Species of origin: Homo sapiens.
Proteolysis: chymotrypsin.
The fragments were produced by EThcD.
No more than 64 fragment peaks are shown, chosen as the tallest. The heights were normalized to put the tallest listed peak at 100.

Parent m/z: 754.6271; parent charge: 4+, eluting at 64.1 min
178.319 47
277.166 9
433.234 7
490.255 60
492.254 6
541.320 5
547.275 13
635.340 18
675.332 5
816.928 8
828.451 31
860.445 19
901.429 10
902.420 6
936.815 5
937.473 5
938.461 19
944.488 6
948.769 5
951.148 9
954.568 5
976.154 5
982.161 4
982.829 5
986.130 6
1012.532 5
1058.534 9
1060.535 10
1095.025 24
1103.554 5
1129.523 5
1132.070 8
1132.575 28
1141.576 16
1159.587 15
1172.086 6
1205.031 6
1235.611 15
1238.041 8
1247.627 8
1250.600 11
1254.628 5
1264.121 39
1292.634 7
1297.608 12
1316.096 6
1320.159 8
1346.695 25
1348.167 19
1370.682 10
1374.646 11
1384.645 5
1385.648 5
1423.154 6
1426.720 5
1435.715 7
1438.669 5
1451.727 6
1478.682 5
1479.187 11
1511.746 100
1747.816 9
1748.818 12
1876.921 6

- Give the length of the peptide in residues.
  Number of residues: 27.

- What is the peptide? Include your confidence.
  MQRGQPLSPEKYVTSAPMPEPQAPGRY, probability 0.99

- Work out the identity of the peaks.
  c(3)+ 433.234 | c(4)+ 490.255 | y(4)+ 492.254 | z(5)+ 547.275 | c(11)++ 635.340 | z(6)+ 675.332 | c(14)++ 816.928 | c(7)+ 828.451 | c(15)++ 860.445 | z(8)+ 901.429 | y(17)-H2O++ 937.473 | z(17)++ 938.461 | c(17)++ 944.488 | c(26)+++ 951.148 | c(9)+ 1012.532 | c(19)++ 1058.534 | z(20)++ 1095.025 | z(10)+ 1129.523 | c(10)+ 1141.576 | c(22)++ 1235.611 | z(23)++ 1264.121 | z(24)++ 1292.634 | z(12)+ 1297.608 | c(25)++ 1348.167 | z(25)++ 1370.682 | z(13)+ 1384.645 | z(13)+H+ 1385.648 | z(16)+ 1747.816 | z(16)+H+ 1748.818 | z(17)+H+ 1876.921

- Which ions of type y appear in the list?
  y4.

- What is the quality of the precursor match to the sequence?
  The m/z calculates to 754.6258, so the error is +1.7 ppm.